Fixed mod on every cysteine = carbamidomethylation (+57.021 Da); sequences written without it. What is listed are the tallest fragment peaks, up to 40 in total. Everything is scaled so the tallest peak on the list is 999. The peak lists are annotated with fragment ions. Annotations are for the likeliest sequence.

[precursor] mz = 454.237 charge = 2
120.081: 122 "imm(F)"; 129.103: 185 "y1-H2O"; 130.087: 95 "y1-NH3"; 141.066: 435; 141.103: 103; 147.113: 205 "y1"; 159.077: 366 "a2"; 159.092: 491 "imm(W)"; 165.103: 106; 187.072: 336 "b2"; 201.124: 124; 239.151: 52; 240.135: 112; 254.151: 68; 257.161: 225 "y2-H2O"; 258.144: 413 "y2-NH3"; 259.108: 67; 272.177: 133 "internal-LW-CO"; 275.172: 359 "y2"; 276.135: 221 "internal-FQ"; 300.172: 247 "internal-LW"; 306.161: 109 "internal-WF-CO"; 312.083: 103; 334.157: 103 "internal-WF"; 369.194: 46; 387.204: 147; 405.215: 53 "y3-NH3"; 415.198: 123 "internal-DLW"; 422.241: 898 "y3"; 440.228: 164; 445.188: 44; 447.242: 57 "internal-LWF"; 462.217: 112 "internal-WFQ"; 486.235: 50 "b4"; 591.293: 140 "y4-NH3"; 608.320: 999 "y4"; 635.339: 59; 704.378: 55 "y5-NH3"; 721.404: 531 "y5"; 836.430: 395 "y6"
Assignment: ADLWFQK
Conf.: high, 99%
Also possible: n/a
Mods: none
Chemical formula: C44H62N10O11
Theoretical neutral mass: 906.4600 Da
Explained intensity: 81%
Bond coverage: 6 of 6
Taxon: Trichoplusia ni
Observed mass: 906.459 Da
Stretches of unproven order: none

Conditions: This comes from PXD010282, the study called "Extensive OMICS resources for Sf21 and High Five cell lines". The study covers Spodoptera frugiperda and Trichoplusia ni. Conditions of this sample: strain: High Five; material: cells; extract: tryptic peptides, high pH reversed-phase prefractionated; method: MaxQuant Andromeda peak list, HCD FTMS. Digestion enzyme: trypsin. Charge deconvolution was applied to those fragments whose charge was readable.